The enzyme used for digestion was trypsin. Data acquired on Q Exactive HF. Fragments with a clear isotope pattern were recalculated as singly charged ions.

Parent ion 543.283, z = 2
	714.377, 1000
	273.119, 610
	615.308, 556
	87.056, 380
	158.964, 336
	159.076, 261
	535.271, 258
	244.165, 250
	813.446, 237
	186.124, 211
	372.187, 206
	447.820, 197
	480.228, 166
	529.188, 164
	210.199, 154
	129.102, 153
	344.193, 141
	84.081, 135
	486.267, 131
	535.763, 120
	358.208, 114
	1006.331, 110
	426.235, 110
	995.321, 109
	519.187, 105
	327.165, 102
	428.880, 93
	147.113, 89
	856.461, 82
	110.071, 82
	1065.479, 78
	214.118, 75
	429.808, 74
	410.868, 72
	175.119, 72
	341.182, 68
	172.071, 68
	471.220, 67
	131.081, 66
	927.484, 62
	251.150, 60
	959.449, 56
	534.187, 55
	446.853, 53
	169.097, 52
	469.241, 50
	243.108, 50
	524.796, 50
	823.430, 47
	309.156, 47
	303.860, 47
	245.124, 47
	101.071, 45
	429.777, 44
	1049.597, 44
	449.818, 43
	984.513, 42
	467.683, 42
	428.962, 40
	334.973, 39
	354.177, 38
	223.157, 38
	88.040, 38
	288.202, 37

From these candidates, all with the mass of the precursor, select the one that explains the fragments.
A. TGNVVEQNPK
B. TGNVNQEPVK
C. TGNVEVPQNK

The answer is A.

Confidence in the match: secure
Labelled peaks:
* 714.377 = y6
* 273.119 = b3
* 615.308 = y5
* 87.056 = imm N
* 159.076 = b2
* 244.165 = y2
* 813.446 = y7
* 186.124 = internal NV-CO
* 372.187 = b4
* 129.102 = y1-H2O
* 344.193 = a4
* 84.081 = imm K-NH3
* 486.267 = y4
* 358.208 = y3
* 147.113 = y1
* 214.118 = internal NV
* 341.182 = y3-NH3
* 172.071 = internal GN
* 471.220 = internal VEQN
* 131.081 = a2
* 927.484 = y8
* 469.241 = y4-NH3
* 243.108 = internal QN
* 245.124 = a3
* 101.071 = imm Q
* 984.513 = y9
* 354.177 = b4-H2O